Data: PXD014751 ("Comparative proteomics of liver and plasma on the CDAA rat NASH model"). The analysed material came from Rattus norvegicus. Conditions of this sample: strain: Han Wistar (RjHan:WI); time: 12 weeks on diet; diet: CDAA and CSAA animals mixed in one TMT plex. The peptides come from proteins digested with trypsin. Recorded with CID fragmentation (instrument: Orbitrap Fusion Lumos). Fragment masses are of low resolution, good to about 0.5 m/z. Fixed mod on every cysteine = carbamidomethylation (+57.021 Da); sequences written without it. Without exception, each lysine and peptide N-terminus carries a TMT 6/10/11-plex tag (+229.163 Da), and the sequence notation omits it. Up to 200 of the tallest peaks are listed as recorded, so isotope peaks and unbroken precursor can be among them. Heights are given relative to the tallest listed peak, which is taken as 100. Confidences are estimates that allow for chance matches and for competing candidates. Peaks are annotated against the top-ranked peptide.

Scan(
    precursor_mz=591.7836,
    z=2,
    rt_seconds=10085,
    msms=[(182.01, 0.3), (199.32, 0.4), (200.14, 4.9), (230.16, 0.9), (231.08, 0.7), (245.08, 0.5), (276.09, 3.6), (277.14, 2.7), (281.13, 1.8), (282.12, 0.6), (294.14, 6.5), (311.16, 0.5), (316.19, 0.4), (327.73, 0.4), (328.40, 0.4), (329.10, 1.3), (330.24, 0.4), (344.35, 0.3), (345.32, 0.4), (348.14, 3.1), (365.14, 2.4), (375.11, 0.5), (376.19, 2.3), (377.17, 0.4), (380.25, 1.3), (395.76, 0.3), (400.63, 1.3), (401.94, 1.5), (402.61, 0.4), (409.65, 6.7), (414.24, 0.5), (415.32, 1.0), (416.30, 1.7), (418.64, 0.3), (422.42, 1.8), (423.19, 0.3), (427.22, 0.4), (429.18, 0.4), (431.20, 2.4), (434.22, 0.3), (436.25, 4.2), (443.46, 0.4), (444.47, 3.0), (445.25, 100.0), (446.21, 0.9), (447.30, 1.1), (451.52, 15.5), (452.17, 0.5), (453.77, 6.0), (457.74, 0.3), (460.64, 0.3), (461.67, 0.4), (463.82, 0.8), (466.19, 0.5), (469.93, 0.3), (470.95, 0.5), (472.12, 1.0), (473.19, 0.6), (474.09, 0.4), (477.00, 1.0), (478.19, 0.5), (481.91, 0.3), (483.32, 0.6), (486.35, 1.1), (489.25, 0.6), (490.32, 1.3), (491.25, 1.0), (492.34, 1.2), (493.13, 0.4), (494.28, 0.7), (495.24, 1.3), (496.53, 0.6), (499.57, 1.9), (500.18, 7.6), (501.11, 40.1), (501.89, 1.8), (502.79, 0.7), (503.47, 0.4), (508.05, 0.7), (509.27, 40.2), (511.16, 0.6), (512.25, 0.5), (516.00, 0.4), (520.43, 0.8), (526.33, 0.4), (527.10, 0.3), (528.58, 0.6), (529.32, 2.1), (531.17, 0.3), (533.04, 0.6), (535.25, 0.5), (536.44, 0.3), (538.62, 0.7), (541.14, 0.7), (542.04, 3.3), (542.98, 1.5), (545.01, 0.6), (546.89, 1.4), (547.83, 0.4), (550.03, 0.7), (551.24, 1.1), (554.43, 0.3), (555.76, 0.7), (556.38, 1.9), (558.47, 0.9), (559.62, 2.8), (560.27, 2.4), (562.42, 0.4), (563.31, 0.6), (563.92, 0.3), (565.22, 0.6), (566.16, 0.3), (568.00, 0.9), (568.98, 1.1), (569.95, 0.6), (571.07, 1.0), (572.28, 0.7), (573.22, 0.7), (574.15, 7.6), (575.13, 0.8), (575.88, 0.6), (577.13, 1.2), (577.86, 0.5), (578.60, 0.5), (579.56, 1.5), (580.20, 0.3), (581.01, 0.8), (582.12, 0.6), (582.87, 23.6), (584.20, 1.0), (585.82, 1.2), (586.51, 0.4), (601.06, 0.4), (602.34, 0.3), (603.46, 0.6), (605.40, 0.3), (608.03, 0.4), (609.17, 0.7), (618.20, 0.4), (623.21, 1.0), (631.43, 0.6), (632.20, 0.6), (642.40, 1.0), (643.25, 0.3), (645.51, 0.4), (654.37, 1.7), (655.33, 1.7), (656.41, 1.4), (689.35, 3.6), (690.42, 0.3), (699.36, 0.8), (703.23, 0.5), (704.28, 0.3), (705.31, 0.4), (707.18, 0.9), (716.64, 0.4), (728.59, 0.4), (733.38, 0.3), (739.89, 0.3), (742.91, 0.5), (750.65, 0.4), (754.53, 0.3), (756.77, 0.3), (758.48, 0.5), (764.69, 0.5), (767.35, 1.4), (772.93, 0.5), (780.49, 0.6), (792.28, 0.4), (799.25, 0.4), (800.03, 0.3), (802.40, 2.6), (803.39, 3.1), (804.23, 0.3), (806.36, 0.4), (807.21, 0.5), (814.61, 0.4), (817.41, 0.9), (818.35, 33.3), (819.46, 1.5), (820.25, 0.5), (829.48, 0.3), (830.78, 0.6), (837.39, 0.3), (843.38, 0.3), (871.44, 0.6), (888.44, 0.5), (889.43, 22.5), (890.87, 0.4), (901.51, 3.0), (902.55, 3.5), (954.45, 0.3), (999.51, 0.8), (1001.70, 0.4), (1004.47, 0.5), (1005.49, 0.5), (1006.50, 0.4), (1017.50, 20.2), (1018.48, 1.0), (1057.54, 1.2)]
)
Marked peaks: {"294.14": "y2", "365.14": "y3", "689.35": "b4", "818.35": "b5", "889.43": "b6", "1017.50": "b7", "276.09": "y2-H2O", "348.14": "y3-NH3", "445.25": "a2", "582.87": "precursor-H2O^2", "690.42": "b4 13C", "819.46": "b5 13C", "1018.48": "b7 13C"}
Suggested sequence: WGTDEAQF, 99%
PTMs: only the fixed ones
Precursor error: -2.5 ppm
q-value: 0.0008
Precursor neutral mass: 1181.553 Da
Termini: one end was not made by the enzyme